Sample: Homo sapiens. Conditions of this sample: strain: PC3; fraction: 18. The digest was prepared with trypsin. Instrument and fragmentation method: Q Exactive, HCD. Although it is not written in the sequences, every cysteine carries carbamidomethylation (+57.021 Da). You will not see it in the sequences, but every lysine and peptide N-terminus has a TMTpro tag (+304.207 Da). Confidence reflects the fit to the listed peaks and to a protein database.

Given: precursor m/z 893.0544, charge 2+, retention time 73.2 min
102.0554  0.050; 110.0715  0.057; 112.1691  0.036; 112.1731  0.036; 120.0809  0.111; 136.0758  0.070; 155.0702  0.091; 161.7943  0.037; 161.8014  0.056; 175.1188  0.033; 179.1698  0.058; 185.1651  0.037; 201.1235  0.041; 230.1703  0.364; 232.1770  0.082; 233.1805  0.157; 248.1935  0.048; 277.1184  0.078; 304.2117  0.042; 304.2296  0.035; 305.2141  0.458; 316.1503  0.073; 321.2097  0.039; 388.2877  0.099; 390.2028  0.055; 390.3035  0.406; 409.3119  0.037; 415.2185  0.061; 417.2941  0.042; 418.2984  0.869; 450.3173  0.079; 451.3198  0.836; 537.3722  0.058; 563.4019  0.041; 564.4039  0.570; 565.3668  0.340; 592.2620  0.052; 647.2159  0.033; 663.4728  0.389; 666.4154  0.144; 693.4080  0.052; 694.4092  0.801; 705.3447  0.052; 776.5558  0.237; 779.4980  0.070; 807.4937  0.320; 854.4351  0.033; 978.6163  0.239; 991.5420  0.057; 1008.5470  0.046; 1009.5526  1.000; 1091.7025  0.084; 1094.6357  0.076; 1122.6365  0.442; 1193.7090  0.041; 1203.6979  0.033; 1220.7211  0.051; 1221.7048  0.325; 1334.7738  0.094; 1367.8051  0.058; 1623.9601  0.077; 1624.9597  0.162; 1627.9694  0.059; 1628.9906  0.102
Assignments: 451.3198: y1 +K, 564.4039: y2 +I, 663.4728: y3 +V, 776.5558: y4 +I, 978.6163: y6 +SD, 1091.7025: y7 +I, 1367.8051: y9 +FE, 418.2984: b1 +L, 565.3668: b2 +F, 694.4092: b3 +E, 807.4937: b4 +I, 1009.5526: b6 +SD, 1122.6365: b7 +I, 1221.7048: b8 +V, 991.5420: b6-H2O, 1203.6979: b8-H2O, 390.3035: a1, 537.3722: a2, 666.4154: a3, 779.4980: a4, 1094.6357: a7, 1193.7090: a8, 201.1235: IS internal, 277.1184: FE internal, 316.1503: ISD internal, 390.2028: FEI internal, 415.2185: SDIV internal, 102.0554: E immonium, 120.0809: F immonium, 305.2141: cleaved tag
Top hit: LFEISDIVIK
Match confidence: 0.99
Elemental formula: C72[13C]14H143N13[15N]4O22 | Theoretical neutral mass: 1784.0945 Da | Precursor error: -0.1 ppm | Matched intensity: 78% | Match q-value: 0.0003 | Protein match: Phenylalanine--tRNA ligase beta subunit (FARSB, Q9NSD9)